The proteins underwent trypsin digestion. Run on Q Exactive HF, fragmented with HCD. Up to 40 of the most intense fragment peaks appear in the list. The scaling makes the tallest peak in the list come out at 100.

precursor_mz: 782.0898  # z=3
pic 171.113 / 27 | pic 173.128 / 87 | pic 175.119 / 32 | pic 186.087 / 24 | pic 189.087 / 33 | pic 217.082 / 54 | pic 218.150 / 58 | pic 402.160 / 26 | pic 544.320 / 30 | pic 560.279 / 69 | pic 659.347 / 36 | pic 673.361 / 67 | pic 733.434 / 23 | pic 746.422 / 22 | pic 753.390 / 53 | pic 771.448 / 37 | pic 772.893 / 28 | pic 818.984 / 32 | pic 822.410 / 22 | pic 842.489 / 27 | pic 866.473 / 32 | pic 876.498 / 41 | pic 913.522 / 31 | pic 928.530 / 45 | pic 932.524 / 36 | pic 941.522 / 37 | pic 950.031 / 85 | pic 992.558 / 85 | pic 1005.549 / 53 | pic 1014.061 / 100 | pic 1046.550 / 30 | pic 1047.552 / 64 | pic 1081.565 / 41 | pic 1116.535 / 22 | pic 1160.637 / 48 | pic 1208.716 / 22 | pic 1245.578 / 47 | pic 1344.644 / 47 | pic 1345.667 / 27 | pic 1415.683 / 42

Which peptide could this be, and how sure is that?
* VAM(+15.99)GAFDK(+43.01)TRPVVAAGAVGLAQR, probability 90%

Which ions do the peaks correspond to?
1014.061 → y20²⁺
950.031 → y18²⁺
1005.549 → y20-NH3²⁺
876.498 → y17²⁺
771.448 → y8
941.522 → y18-NH3²⁺
818.984 → y16²⁺
175.119 → y1
913.522 → y10
544.320 → y5
171.113 → b2
842.489 → y9
733.434 → y15²⁺
1208.716 → y13

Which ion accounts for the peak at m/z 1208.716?
m/z 1208.716 represents y13, namely the last 13 residues (PVVAAGAVGLAQR), charge 1+.